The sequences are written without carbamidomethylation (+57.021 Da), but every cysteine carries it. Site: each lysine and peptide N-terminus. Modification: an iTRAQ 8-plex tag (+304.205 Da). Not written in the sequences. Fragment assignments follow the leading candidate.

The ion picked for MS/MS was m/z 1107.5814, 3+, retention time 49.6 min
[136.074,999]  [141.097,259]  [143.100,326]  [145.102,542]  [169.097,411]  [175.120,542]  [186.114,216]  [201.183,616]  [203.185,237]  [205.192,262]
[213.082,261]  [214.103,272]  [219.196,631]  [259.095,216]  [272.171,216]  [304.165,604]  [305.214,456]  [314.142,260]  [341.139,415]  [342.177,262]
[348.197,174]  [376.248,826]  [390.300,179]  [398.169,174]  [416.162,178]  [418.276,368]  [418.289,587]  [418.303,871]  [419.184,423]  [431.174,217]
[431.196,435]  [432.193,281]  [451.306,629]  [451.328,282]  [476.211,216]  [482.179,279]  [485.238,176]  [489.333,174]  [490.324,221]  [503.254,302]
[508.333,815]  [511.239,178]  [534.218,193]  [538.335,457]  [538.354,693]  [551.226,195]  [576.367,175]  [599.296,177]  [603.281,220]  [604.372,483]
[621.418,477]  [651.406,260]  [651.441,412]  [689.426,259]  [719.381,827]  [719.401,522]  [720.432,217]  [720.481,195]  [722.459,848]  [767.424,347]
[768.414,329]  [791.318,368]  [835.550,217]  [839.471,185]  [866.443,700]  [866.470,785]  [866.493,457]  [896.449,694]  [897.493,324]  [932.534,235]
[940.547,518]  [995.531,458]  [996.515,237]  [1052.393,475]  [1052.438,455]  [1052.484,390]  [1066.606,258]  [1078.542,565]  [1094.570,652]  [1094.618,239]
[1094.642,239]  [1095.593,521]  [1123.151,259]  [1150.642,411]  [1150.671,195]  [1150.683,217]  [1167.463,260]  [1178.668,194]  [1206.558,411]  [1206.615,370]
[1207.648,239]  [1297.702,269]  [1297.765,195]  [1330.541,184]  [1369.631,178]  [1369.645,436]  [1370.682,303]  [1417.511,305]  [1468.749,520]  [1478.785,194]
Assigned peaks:
ion	m/z
imm Y	136.074
intact tag	305.214
a1	390.300
y5++	418.276
b1	418.303
y2	538.354
b2	604.372
y3	651.441
b3	719.401
y4	722.459
y5	835.550
b4	866.470
b6	1078.542
b7	1206.615
y11	1297.702
b9	1468.749
Top hit: LWDFPDQYVIEPTDGSSGSSLAISK
Certainty: confident, 99%
Modifications: only the fixed ones
Chemical formula: C136[13C]14H230N34[15N]2O48
Calculated monoisotopic mass: 3319.7074 Da
Backbone bonds with an ion: 12 of 24
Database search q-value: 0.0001
Protein match: SAC domain-containing protein (Ahy_Scaffold1g107201, A0A444WUZ4)
Precursor neutral mass: 3319.722 Da

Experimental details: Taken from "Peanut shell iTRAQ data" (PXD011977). The sample derives from Arachis hypogaea. Sample conditions: run type: fraction series; material: shell; extract: high-pH reversed-phase peptide fraction; itraq channels: mixed treatment conditions. Proteins were subjected to digestion with trypsin. Mass spectrometer: TripleTOF 5600.